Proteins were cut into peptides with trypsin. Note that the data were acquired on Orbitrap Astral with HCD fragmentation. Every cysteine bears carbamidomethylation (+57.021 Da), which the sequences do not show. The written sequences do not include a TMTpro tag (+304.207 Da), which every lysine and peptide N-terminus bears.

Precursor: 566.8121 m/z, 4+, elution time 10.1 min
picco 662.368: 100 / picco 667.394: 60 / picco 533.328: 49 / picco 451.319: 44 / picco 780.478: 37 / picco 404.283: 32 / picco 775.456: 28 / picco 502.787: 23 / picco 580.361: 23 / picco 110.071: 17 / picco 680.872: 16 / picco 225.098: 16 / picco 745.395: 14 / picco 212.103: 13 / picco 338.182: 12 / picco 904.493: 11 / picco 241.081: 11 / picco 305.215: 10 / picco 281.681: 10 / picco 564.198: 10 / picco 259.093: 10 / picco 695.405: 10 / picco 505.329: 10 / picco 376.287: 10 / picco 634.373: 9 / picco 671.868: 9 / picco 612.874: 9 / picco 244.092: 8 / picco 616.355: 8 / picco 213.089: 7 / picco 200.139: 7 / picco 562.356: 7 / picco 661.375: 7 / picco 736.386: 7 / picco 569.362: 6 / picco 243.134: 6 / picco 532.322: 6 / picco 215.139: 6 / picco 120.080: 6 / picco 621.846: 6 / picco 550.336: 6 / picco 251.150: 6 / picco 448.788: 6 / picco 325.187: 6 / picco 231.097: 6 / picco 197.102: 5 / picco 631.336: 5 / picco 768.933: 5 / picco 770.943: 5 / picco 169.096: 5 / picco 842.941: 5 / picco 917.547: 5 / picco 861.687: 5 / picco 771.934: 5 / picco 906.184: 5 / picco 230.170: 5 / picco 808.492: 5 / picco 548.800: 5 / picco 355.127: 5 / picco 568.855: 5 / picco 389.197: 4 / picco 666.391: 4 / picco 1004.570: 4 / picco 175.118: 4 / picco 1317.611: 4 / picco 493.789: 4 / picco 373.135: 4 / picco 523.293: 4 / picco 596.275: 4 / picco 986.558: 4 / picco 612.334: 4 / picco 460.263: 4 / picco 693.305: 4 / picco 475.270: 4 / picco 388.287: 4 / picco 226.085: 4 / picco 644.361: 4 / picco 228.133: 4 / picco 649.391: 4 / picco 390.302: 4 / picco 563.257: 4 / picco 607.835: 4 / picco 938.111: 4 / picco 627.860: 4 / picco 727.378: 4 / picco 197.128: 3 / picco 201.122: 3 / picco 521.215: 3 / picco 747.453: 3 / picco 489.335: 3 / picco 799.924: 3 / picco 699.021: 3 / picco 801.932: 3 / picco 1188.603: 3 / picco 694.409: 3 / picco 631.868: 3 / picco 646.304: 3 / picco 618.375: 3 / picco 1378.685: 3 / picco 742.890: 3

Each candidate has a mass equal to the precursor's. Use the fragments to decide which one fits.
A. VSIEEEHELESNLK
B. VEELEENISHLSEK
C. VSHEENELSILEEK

B, i.e. VEELEENISHLSEK. Matched b and y ions per candidate: 2 for A, 18 for B and 4 for C.

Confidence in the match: high
What each peak is: y1 (451.319) | y2 (580.361) | y3 (667.394) | y4 (780.478) | y5 (917.547) | y6 (1004.570) | y6 2+ (502.787) | y8 2+ (616.355) | y9 2+ (680.872) | y10 2+ (745.395) | y11 2+ (801.932) | b1 (404.283) | b2 (533.328) | b3 (662.368) | b4 (775.456) | b5 (904.493) | b10 2+ (742.890) | b12 2+ (842.941) | y2-H2O (562.356) | y2-H2O 2+ (281.681) | y3-H2O (649.391) | y6-H2O (986.558) | y6-H2O 2+ (493.789) | y8-NH3 2+ (607.835) | y9-H2O 2+ (671.868) | y10-H2O 2+ (736.386) | b3-H2O (644.361) | a1 (376.287) | a2 (505.329) | a3 (634.373) | a4 (747.453) | int SH-CO (197.102) | int NI-CO (200.139) | int IS (201.122) | int EL-CO (215.139) | int SH (225.098) | int NI (228.133) | int EE-CO (231.097) | int EE-H2O (241.081) | int EL (243.134) | int EN (244.092) | int HL (251.150) | int EE (259.093) | int ISH (338.182) | int EEN-H2O (355.127) | int EEN (373.135) | immonium H (110.071) | whole tag (305.215)